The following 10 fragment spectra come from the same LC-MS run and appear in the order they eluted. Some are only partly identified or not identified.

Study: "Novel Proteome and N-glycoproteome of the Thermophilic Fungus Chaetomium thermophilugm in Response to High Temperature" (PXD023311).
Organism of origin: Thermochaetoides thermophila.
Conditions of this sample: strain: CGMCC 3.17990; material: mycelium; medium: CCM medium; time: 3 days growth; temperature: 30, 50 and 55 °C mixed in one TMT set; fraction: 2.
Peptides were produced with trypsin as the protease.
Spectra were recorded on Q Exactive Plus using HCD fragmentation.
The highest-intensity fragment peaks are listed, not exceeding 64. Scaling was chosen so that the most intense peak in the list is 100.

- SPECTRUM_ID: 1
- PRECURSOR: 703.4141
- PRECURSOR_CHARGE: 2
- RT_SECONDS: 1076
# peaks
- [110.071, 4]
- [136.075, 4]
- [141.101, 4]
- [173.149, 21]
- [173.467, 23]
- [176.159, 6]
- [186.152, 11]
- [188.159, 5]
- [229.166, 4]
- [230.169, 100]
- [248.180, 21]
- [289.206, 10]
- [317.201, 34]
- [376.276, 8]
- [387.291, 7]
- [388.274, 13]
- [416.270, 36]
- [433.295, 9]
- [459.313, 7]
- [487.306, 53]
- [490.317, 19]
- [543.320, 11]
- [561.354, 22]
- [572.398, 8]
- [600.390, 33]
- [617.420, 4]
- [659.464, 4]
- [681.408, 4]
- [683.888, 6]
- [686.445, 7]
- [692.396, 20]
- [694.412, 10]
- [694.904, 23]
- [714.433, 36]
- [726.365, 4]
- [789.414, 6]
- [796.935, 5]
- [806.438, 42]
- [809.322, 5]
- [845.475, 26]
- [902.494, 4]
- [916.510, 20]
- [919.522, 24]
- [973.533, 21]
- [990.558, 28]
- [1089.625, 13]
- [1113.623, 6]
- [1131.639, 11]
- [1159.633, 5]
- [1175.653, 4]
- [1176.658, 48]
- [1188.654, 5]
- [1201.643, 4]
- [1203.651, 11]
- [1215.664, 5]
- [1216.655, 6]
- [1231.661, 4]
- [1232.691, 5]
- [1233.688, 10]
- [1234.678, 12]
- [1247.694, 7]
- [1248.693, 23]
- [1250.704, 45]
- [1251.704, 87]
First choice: not identified
Neutral mass: 1404.814 Da

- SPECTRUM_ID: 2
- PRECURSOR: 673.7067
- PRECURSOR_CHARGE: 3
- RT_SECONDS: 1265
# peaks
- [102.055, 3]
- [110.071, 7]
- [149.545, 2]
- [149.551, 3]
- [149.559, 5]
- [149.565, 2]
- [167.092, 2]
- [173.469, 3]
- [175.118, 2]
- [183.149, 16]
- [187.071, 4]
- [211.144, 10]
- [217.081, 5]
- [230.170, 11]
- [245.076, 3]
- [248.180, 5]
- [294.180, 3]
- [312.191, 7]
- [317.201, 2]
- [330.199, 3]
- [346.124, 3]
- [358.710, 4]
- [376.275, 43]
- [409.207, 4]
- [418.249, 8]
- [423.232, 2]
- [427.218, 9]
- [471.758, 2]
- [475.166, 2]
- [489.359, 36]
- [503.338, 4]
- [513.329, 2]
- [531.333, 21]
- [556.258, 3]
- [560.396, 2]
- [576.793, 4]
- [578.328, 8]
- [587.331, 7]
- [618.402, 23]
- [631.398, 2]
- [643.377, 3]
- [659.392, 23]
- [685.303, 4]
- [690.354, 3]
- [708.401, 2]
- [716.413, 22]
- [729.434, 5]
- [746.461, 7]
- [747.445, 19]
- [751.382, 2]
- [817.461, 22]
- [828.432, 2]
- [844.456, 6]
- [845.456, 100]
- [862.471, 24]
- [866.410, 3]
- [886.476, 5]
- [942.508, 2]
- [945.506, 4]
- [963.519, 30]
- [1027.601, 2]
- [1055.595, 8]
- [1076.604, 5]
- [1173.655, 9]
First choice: (+229.16)-STIQGEPLTDEELK(+229.16) selected as M+1
Match confidence: confident
Matched intensity: 87%; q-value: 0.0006; Species: Chaetomium thermophilum; Neutral mass: 2018.098 Da (M+1 peak)
Annotation: 102.055 (imm. E); 183.149 (internal PL-CO); 187.071 (internal GE); 211.144 (internal PL); 217.081 (internal TD); 230.170 (cleaved tag); 245.076 (internal DE); 294.180 (internal PLT-H2O); 312.191 (internal PLT); 317.201 (b1); 346.124 (internal TDE); 376.275 (y1); 418.249 (b2); 427.218 (internal PLTD); 475.166 (internal TDEE); 489.359 (y2); 503.338 (a3); 531.333 (b3); 556.258 (internal PLTDE); 578.328 (y8-H2O++); 587.331 (y8++); 618.402 (y3); 631.398 (a4); 659.392 (b4); 685.303 (internal PLTDEE); 716.413 (b5); 729.434 (y4-H2O); 747.445 (y4); 817.461 (a6); 828.432 (b6-NH3); 844.456 (y5-H2O); 845.456 (b6); 862.471 (y5); 942.508 (b7); 945.506 (y6-H2O); 963.519 (y6); 1027.601 (a8); 1055.595 (b8); 1076.604 (y7); 1173.655 (y8)

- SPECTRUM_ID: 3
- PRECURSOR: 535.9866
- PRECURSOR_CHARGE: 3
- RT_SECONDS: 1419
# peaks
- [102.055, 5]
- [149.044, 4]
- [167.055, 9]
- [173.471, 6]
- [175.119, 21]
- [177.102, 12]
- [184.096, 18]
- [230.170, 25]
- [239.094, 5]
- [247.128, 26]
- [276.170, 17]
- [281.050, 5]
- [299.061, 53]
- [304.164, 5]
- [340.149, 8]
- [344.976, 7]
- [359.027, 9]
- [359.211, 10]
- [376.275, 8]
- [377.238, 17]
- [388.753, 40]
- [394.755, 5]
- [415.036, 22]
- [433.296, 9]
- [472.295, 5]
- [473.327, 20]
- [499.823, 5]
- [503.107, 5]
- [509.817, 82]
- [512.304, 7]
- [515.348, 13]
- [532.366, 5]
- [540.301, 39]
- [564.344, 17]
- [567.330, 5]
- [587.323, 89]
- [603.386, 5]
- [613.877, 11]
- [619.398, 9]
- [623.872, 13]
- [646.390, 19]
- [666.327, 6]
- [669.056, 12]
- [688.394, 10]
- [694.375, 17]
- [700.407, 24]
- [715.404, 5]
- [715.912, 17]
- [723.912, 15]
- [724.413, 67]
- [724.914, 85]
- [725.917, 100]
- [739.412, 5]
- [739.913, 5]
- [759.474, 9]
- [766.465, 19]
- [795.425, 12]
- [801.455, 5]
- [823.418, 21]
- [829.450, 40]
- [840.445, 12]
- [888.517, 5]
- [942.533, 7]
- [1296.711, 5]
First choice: (+229.16)-ELDIELMK(+229.16)R selected as M+1
Match confidence: confident
Matched intensity: 36%; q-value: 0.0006; Species: Chaetomium thermophilum; Neutral mass: 1604.938 Da (M+1 peak)
Annotation: 102.055 (imm. E); 175.119 (y1); 230.170 (cleaved tag); 359.211 (b1); 388.753 (y4++); 472.295 (b2); 509.817 (y6++); 515.348 (y2-NH3); 567.330 (y7++); 587.323 (b3); 623.872 (y8++); 646.390 (y3-NH3); 700.407 (b4); 715.912 (b8++); 759.474 (y4-NH3); 801.455 (a5); 829.450 (b5); 888.517 (y5-NH3); 942.533 (b6)

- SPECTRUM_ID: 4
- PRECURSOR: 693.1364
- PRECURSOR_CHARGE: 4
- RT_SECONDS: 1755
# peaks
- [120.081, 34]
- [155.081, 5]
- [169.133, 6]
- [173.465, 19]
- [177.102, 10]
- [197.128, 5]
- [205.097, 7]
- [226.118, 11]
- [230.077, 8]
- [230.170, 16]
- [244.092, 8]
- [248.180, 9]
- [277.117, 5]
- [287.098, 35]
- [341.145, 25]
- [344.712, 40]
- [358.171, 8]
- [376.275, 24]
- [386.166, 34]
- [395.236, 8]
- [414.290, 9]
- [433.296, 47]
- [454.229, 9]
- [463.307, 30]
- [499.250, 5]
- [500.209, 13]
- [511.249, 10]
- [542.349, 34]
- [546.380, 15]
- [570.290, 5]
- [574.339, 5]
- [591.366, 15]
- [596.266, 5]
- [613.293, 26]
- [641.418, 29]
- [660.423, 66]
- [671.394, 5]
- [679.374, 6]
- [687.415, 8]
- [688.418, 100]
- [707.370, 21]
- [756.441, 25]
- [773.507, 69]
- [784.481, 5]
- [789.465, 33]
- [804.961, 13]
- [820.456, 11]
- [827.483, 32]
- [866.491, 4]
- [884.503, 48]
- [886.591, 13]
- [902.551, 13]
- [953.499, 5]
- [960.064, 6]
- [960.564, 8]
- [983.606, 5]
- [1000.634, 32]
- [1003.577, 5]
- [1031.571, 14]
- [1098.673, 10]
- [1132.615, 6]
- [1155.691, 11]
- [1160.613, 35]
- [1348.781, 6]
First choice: (+229.16)-ALQVN(+0.98)AGFEPGADLGPVITPQSK(+229.16) selected as M+1
Match confidence: probable
Matched intensity: 59%; Species: Chaetomium thermophilum; Neutral mass: 2768.516 Da (M+1 peak)
Annotation: 120.081 (imm. F); 155.081 (internal PG); 169.133 (internal PV-CO); 177.102 (internal GF-CO); 197.128 (internal PV); 205.097 (internal GF); 226.118 (internal PQ); 230.170 (cleaved tag); 244.092 (internal N(+0.98)AG); 277.117 (internal FE); 341.145 (internal PGAD); 344.712 (y4++); 376.275 (y1); 395.236 (y5++); 414.290 (b2); 454.229 (internal PGADL); 463.307 (y2); 511.249 (internal PGADLG); 542.349 (b3); 574.339 (y3-NH3); 591.366 (y3); 641.418 (b4); 671.394 (y4-NH3); 688.418 (y4); 756.441 (b5); 789.465 (y5); 804.961 (y14++); 827.483 (b6); 866.491 (b7-H2O); 884.503 (b7); 902.551 (y6); 983.606 (y7-H2O); 1003.577 (a8); 1031.571 (b8); 1098.673 (y8); 1132.615 (a9); 1155.691 (y9); 1160.613 (b9)

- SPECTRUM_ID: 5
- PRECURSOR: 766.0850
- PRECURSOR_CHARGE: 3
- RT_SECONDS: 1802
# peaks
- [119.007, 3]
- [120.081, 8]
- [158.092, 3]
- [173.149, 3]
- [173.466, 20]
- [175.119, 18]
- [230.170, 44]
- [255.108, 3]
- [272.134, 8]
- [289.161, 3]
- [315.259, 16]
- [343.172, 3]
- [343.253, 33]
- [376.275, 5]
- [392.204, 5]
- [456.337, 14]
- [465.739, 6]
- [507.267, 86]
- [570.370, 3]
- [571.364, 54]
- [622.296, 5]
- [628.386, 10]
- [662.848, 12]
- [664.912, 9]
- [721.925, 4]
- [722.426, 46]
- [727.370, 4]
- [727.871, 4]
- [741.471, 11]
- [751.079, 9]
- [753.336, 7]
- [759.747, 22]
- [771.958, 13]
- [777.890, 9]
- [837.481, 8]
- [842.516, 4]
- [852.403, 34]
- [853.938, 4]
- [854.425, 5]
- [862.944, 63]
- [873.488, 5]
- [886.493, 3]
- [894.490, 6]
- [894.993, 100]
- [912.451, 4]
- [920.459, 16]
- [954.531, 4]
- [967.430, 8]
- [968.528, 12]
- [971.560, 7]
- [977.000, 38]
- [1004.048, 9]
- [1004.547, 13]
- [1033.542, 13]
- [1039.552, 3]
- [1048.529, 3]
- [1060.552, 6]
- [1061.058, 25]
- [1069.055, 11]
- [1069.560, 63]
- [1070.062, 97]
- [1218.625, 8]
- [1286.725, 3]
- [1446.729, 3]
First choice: (+229.16)-IIDGITEK(+229.16)DVMDFANR selected as M+1
Match confidence: confident
Matched intensity: 73%; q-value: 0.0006; Species: Chaetomium thermophilum; Neutral mass: 2295.233 Da (M+1 peak)
Annotation: 120.081 (imm. F); 158.092 (y1-NH3); 175.119 (y1); 230.170 (cleaved tag); 272.134 (y2-NH3); 289.161 (y2); 315.259 (a1); 343.172 (y3-NH3); 343.253 (b1); 456.337 (b2); 507.267 (y4); 571.364 (b3); 622.296 (y5); 628.386 (b4); 662.848 (y9++); 664.912 (b8++); 722.426 (b9++); 727.370 (y10++); 727.871 (y10++ 13C); 741.471 (b5); 753.336 (y6); 759.747 (precursor-H2O+++); 771.958 (b10++); 777.890 (y11++); 837.481 (b11++); 842.516 (b6); 852.403 (y7); 853.938 (y13-H2O++); 854.425 (y13-NH3++); 862.944 (y13++); 894.993 (b12++); 920.459 (y14++); 967.430 (y8); 968.528 (b13++); 971.560 (b7); 977.000 (y15++); 1004.048 (b14++); 1004.547 (b14++ 13C); 1061.058 (b15++)

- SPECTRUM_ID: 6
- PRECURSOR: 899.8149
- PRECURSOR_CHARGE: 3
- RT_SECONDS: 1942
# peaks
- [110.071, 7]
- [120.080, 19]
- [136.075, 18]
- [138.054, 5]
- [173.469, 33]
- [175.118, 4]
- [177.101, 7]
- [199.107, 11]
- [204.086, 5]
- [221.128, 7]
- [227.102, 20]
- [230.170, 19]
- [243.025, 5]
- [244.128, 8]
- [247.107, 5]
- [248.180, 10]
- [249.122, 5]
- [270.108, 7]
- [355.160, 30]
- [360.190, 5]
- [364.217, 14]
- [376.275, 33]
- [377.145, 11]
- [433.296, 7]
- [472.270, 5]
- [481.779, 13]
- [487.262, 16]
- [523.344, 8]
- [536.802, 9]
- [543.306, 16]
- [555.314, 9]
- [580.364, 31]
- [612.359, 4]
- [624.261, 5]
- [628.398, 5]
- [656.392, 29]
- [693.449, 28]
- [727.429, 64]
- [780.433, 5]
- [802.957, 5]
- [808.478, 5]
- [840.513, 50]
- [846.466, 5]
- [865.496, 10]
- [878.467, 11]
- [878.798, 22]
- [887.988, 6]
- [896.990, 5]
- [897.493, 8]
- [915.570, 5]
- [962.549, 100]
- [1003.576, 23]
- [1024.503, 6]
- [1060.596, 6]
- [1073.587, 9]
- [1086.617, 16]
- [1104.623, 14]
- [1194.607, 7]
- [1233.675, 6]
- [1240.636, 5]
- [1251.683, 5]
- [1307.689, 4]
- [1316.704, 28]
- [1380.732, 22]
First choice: (+229.16)-NQAIALYTFEPEQPGDLGFK(+229.16) selected as M+1
Match confidence: confident
Matched intensity: 73%; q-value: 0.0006; Species: Chaetomium thermophilum; Neutral mass: 2696.423 Da (M+1 peak)
Annotation: 120.080 (imm. F); 136.075 (imm. Y); 199.107 (internal EP-CO); 221.128 (internal TF-CO); 227.102 (internal EP); 230.170 (cleaved tag); 249.122 (internal TF); 270.108 (internal PGD); 355.160 (internal PEQ); 376.275 (y1); 472.270 (b2); 481.779 (y7++); 523.344 (y2); 536.802 (y8-H2O++); 543.306 (b3); 580.364 (y3); 624.261 (internal PEQPGD); 628.398 (a4); 656.392 (b4); 693.449 (y4); 727.429 (b5); 808.478 (y5); 840.513 (b6); 865.496 (y6); 962.549 (y7); 1003.576 (b7); 1073.587 (y8-NH3); 1086.617 (b8-H2O); 1104.623 (b8); 1233.675 (b9-H2O); 1251.683 (b9); 1316.704 (y10); 1380.732 (b10)

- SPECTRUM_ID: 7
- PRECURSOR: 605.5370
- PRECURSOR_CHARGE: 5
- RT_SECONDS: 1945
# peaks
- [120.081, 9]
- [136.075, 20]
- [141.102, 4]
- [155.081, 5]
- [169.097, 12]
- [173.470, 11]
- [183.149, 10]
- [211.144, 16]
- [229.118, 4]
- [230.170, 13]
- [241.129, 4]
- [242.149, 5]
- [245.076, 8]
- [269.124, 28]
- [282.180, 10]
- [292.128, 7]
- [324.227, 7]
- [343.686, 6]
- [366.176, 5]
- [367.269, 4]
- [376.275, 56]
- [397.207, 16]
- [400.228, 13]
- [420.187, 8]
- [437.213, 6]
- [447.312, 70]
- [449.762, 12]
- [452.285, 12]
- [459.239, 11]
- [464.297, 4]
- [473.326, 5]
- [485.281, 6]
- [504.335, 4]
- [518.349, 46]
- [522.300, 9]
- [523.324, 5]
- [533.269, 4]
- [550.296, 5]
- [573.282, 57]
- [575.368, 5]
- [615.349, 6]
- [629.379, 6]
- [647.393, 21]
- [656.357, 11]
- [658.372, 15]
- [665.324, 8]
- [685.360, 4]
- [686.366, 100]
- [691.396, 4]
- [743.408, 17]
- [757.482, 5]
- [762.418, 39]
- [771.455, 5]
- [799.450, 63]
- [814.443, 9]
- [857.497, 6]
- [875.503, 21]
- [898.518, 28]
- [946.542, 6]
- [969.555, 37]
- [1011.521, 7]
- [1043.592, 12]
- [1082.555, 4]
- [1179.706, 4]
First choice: (+229.16)-NDNLLVAPLIQYQPGNPALDEAAK(+229.16) selected as M+1
Match confidence: probable
Matched intensity: 86%; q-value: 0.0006; Species: Chaetomium thermophilum; Neutral mass: 3022.649 Da (M+1 peak)
Annotation: 136.075 (imm. Y); 141.102 (internal AP-CO); 155.081 (internal PG); 169.097 (internal AP); 183.149 (internal PL-CO); 211.144 (internal PL); 229.118 (internal LD); 230.170 (cleaved tag); 242.149 (internal IQ); 245.076 (internal DE); 269.124 (internal PGN); 282.180 (internal APL); 292.128 (internal QY); 324.227 (internal PLI); 366.176 (internal PGNP); 376.275 (y1); 397.207 (internal PALD); 420.187 (internal QYQ); 437.213 (internal PGNPA); 447.312 (y2); 452.285 (internal PLIQ); 459.239 (b2); 518.349 (y3); 522.300 (y8++); 533.269 (internal IQYQ); 550.296 (internal PGNPAL); 573.282 (b3); 615.349 (internal PLIQY); 629.379 (y4-H2O); 647.393 (y4); 656.357 (y11++); 658.372 (a4); 686.366 (b4); 743.408 (internal PLIQYQ); 762.418 (y5); 771.455 (a5); 799.450 (b5); 857.497 (y6-H2O); 875.503 (y6); 898.518 (b6); 946.542 (y7); 969.555 (b7); 1043.592 (y8)

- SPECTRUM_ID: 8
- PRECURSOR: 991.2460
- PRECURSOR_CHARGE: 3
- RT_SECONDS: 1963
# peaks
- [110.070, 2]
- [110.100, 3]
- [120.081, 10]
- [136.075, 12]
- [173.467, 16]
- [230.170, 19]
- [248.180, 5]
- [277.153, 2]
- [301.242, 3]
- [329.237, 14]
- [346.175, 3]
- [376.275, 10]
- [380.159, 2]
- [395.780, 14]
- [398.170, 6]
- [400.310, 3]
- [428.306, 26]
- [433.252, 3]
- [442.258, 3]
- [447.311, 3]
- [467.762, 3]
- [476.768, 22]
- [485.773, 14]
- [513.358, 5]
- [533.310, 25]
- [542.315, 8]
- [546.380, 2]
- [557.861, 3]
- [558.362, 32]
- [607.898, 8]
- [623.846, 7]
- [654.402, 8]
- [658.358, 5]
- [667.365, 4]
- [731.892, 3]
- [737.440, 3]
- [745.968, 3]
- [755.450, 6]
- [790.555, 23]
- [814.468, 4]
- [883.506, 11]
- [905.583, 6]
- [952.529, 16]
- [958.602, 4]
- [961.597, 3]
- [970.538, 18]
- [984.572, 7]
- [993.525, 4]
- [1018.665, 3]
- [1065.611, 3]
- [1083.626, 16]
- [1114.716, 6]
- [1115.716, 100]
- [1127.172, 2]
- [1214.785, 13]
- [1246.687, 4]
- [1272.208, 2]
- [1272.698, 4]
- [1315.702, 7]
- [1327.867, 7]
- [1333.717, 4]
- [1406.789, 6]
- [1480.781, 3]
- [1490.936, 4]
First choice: (+229.16)-VVPETQSIYSFYLVPLDGK(+229.16)K(+229.16) selected as M+1
Match confidence: confident
Matched intensity: 70%; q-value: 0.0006; Species: Chaetomium thermophilum; Neutral mass: 2970.716 Da (M+1 peak)
Annotation: 120.081 (imm. F); 136.075 (imm. Y); 230.170 (cleaved tag); 277.153 (internal IY); 301.242 (a1); 329.237 (b1); 376.275 (y1); 380.159 (internal YSF-H2O); 395.780 (y3++); 398.170 (internal YSF); 400.310 (a2); 428.306 (b2); 558.362 (y6++); 607.898 (y7++); 654.402 (b4); 737.440 (b5-H2O); 745.968 (y9++); 755.450 (b5); 790.555 (y3); 883.506 (b6); 905.583 (y4); 952.529 (b7-H2O); 970.538 (b7); 1018.665 (y5); 1065.611 (b8-H2O); 1083.626 (b8); 1115.716 (y6); 1214.785 (y7); 1246.687 (b9); 1272.208 (y18++); 1315.702 (b10-H2O); 1327.867 (y8); 1333.717 (b10); 1480.781 (b11); 1490.936 (y9)

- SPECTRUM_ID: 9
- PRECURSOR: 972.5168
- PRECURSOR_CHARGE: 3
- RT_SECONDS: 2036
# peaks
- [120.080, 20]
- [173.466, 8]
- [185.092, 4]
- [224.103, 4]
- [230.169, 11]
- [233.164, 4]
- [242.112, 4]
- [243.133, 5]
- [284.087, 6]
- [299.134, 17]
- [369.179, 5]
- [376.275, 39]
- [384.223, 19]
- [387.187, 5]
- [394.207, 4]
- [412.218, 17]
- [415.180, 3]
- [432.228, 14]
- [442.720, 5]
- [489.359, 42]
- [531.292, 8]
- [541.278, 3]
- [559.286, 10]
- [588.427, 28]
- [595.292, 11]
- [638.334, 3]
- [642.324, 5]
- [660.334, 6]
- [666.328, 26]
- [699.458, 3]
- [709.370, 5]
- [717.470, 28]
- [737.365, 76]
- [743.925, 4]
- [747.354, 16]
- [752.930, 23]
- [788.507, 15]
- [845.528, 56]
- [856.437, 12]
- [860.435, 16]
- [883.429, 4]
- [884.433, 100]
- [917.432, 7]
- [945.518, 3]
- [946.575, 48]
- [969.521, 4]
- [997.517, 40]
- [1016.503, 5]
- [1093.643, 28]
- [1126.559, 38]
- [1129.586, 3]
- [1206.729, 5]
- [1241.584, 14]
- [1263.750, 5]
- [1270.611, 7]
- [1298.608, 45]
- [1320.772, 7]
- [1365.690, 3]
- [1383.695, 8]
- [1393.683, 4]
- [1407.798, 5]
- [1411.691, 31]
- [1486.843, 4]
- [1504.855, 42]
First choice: (+229.16)-SDYAAFIEN(+0.98)GIPSGGLFTGAEVLK(+229.16)
Match confidence: probable
Precursor mass error: -2.9 ppm; Matched intensity: 87%; Species: Chaetomium thermophilum; Neutral mass: 2914.529 Da
Annotation: 120.080 (imm. F); 185.092 (internal PS); 224.103 (internal PSG-H2O); 230.169 (cleaved tag); 242.112 (internal PSG); 243.133 (internal IE); 299.134 (internal PSGG); 376.275 (y1); 412.218 (internal PSGGL); 415.180 (internal IEN(+0.98)G); 432.228 (b2); 489.359 (y2); 559.286 (internal PSGGLF); 588.427 (y3); 595.292 (b3); 638.334 (a4); 666.328 (b4); 699.458 (y4-H2O); 709.370 (a5); 717.470 (y4); 737.365 (b5); 743.925 (y13-H2O++); 752.930 (y13++); 788.507 (y5); 845.528 (y6); 856.437 (a6); 884.433 (b6); 946.575 (y7); 969.521 (a7); 997.517 (b7); 1093.643 (y8); 1126.559 (b8); 1206.729 (y9); 1241.584 (b9); 1263.750 (y10); 1270.611 (a10); 1298.608 (b10); 1320.772 (y11); 1383.695 (a11); 1393.683 (b11-H2O); 1407.798 (y12); 1411.691 (b11); 1486.843 (y13-H2O); 1504.855 (y13)

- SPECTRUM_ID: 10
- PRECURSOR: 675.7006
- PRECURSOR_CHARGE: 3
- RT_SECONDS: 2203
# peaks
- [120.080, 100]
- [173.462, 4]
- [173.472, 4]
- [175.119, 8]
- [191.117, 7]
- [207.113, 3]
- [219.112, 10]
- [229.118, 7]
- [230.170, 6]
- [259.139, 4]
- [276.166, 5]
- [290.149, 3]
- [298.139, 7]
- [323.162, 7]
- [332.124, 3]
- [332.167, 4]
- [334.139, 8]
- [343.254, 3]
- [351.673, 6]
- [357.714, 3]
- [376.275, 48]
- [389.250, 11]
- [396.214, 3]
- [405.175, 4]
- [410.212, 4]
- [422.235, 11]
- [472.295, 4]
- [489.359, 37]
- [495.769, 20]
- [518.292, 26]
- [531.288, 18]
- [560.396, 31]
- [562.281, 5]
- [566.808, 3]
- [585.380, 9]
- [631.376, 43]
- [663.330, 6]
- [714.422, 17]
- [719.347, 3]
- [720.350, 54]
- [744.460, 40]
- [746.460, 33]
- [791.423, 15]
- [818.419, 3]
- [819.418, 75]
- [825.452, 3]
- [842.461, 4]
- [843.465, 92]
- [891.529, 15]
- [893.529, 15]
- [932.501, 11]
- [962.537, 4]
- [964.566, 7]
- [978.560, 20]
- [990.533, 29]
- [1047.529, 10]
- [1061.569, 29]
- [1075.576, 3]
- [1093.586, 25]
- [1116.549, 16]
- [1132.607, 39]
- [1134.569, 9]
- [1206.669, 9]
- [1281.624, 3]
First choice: (+229.16)-W(+31.99)NTGVLDSFLIEITR
Match confidence: probable
Precursor mass error: +0.9 ppm; Matched intensity: 49%; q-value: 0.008; Species: Chaetomium thermophilum; Neutral mass: 2024.080 Da
Annotation: 120.080 (imm. F); 175.119 (y1); 229.118 (internal LD); 230.170 (cleaved tag); 259.139 (y2-NH3); 276.166 (y2); 389.250 (y3); 518.292 (y4); 562.281 (b2); 631.376 (y5); 663.330 (b3); 720.350 (b4); 744.460 (y6); 791.423 (a5); 819.418 (b5); 891.529 (y7); 932.501 (b6); 978.560 (y8); 1047.529 (b7); 1075.576 (y9-H2O); 1093.586 (y9); 1116.549 (b8-H2O); 1134.569 (b8); 1206.669 (y10); 1281.624 (b9)